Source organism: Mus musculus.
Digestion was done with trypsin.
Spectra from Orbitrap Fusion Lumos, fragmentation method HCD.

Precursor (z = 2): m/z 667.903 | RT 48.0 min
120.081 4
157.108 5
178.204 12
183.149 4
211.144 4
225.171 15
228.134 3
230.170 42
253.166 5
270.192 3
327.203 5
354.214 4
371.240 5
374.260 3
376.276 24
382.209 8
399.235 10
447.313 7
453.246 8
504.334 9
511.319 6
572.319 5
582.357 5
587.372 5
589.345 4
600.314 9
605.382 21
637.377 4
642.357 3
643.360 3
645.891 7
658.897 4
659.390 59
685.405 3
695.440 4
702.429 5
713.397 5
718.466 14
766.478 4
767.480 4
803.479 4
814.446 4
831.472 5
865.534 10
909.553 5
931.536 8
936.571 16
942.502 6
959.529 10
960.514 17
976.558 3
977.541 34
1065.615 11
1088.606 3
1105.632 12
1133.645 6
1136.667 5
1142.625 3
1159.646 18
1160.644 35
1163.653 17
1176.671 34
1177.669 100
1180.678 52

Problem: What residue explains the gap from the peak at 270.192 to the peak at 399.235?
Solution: The observed gap, 129.043, agrees with the residue mass of glutamate (E), 129.043.

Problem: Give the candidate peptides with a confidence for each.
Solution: RLEAFLTQK(tmt), high

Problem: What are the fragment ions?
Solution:
- 659.39: p-NH3++
- 230.17: intact tag
- 376.28: y1
- 605.38: y3
- 936.57: y6
- 718.47: y4
- 1065.62: y7
- 399.24: b3
- 959.53: b8
- 865.53: y5
- 504.33: y2
- 600.31: b5-NH3
- 382.21: b3-NH3
- 453.25: b4-NH3
- 931.54: a8
- 942.50: b8-NH3
- 371.24: a3
- 587.37: y3-H2O
- 253.17: b2-NH3
- 831.47: b7
- 713.40: b6-NH3
- 658.90: p-H2O++
- 803.48: a7
- 120.08: F immonium
- 814.45: b7-NH3
- 270.19: b2

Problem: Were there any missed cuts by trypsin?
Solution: 1 altogether: after R1.

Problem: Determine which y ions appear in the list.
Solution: y1, y2, y3, y4, y5, y6 and y7.

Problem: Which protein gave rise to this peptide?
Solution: Dual specificity mitogen-activated protein kinase kinase 1 (Map2k1, P31938), residues 49 to 57; it is shared, with other genes numbering 1.